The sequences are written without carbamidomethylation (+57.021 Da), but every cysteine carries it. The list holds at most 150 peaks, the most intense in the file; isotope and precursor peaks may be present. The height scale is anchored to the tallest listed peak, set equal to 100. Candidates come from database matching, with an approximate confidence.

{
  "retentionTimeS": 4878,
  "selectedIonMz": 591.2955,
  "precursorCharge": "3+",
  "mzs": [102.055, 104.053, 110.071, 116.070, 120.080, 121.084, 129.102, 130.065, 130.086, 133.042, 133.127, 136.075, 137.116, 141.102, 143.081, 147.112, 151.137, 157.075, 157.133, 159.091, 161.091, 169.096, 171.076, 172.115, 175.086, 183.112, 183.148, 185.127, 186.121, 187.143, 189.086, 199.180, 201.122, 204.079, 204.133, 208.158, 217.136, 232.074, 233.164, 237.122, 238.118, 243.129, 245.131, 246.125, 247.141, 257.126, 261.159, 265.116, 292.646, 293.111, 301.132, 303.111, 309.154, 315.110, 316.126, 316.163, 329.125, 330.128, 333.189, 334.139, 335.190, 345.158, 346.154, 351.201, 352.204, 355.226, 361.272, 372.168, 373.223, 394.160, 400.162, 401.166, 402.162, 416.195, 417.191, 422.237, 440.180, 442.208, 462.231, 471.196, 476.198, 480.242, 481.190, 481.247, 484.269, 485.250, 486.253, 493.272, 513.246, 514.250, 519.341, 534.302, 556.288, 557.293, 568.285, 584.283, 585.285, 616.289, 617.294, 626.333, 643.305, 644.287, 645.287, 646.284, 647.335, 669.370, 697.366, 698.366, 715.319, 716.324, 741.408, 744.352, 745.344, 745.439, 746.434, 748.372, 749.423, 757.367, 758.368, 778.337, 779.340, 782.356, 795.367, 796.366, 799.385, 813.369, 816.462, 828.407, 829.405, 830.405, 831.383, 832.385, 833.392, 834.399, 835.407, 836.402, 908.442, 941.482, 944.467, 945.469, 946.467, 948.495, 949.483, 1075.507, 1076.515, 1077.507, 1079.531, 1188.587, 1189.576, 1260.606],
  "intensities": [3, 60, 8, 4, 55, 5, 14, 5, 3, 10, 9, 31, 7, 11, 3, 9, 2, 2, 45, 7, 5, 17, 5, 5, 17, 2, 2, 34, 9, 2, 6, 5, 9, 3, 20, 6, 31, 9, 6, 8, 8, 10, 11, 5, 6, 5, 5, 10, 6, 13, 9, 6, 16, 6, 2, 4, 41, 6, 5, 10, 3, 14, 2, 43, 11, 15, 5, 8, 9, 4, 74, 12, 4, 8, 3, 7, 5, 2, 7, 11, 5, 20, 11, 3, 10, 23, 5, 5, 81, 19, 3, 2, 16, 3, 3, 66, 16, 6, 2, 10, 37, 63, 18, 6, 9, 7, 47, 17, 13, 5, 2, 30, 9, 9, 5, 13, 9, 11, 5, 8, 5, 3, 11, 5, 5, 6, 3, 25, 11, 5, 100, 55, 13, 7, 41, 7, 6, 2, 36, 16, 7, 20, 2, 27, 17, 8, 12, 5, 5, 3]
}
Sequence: IAPACAIMISTYEFGK, 0.99
Modifications: only the fixed ones | Error: -2.1 ppm | Intensity explained: 74% | From protein: Mitochondrial glutathione transporter SLC25A40 (SLC25A40, Q8TBP6) | Organism: Homo sapiens
Matched peaks: 147.112 is y(1), 204.133 is y(2), 351.201 is y(3), 480.242 is y(4), 643.305 is y(5), 744.352 is y(6), 831.383 is y(7), 416.195 is y(7)(2+), 944.467 is y(8), 1075.507 is y(9), 1188.587 is y(10), 185.127 is b(2), 513.246 is b(5), 584.283 is b(6), 697.366 is b(7), 828.407 is b(8), 941.482 is b(9), 129.102 is y(1)-H2O, 130.086 is y(1)-NH3, 186.121 is y(2)-H2O, 333.189 is y(3)-H2O, 462.231 is y(4)-H2O, 813.369 is y(7)-H2O, 157.133 is a(2), 485.250 is a(5), 556.288 is a(6), 669.370 is a(7), 141.102 is int. AP-CO, 161.091 is int. ST-CO, 169.096 is int. AP, 171.076 is int. ST-H2O, 183.112 is int. IS-H2O, 189.086 is int. ST, 201.122 is int. IS, 204.079 is int. AC-CO, 217.136 is int. IM-CO, 232.074 is int. AC, 237.122 is int. TY-CO, 245.131 is int. IM, 265.116 is int. TY, 293.111 is int. YE, 303.111 is int. ACA, 316.126 is int. EFG-H2O, 329.125 is int. PAC, 334.139 is int. EFG, 345.158 is int. CAI, 394.160 is int. TYE, 400.162 is int. APAC, 440.180 is int. YEF, 476.198 is int. CAIM, 481.190 is int. STYE, 644.287 is int. PACAIM, 102.055 is imm(E), 104.053 is imm(M), 120.080 is imm(F), 133.042 is imm(C(cam)), 136.075 is imm(Y), 121.084 is imm(F) M+1, 330.128 is int. PAC M+1, 352.204 is y(3) M+1, 401.166 is int. APAC M+1, 481.247 is y(4) M+1, 486.253 is a(5) M+1, 514.250 is b(5) M+1, 557.293 is a(6) M+1, 585.285 is b(6) M+1, 645.287 is int. PACAIM M+1, 698.366 is b(7) M+1, 829.405 is b(8) M+1, 830.405 is b(8) M+2, 832.385 is y(7) M+1, 833.392 is y(7) M+2, 834.399 is y(7) M+3, 945.469 is y(8) M+1, 946.467 is y(8) M+2, 1076.515 is y(9) M+1

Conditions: The biological material was derived from Homo sapiens. Sample details: extract: whole proteome; method: triplex SILAC (light/medium/heavy), basic reversed-phase fractionation, Q Exactive; silac mix: light lenalidomide 1 uM, medium lenalidomide 10 uM, heavy DMSO; fraction: 22. The peptides result from digestion with trypsin. For these spectra the fragmentation method was HCD.